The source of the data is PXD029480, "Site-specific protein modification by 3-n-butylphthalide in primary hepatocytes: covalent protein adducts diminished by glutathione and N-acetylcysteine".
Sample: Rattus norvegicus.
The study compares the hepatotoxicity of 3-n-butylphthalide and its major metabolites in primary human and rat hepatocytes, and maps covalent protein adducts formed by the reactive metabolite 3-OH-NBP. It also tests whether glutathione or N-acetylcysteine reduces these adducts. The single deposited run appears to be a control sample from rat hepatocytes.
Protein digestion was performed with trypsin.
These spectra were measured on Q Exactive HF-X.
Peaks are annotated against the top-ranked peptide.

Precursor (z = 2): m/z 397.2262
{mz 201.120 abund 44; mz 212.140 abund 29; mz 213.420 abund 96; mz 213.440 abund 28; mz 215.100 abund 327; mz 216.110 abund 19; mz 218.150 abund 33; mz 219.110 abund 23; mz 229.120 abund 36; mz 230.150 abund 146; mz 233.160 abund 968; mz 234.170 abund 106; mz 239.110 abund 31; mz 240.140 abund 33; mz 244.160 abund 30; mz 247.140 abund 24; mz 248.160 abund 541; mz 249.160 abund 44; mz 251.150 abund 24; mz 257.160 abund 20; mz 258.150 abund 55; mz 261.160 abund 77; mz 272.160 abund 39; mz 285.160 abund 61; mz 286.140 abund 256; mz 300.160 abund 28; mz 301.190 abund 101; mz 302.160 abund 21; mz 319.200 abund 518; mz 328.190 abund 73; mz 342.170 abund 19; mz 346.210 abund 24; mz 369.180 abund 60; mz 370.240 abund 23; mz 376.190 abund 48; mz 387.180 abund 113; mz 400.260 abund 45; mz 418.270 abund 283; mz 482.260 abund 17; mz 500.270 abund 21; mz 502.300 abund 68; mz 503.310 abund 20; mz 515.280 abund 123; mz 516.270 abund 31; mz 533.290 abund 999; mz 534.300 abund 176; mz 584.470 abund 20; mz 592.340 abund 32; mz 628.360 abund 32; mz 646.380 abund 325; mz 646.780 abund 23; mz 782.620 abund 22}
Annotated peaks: y2 248.160, y3 319.200, y4 418.270, y5 533.290, y6 646.380, b2 261.160, b3 376.190, y2-H2O 230.150, y3-H2O 301.190, y4-H2O 400.260, y4-NH3^2 201.120, y5-H2O 515.280, y5-NH3 516.270, y5-H2O^2 258.150, y6-H2O 628.360, int. ID 229.120, int. VAT 272.160, int. DVA 286.140, int. IDV 328.190
Likeliest peptide: FIDVATK
ID confidence: 99%
Mods: none; Formula: C37H60N8O11; Calculated mass: 792.4382 Da; Bond coverage: 5 of 6; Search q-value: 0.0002; Protein match: Carbamoyl-phosphate synthase [ammonia], mitochondrial (Cps1, P07756); Taxon: Rattus norvegicus; Order not shown by the fragments: T6-K7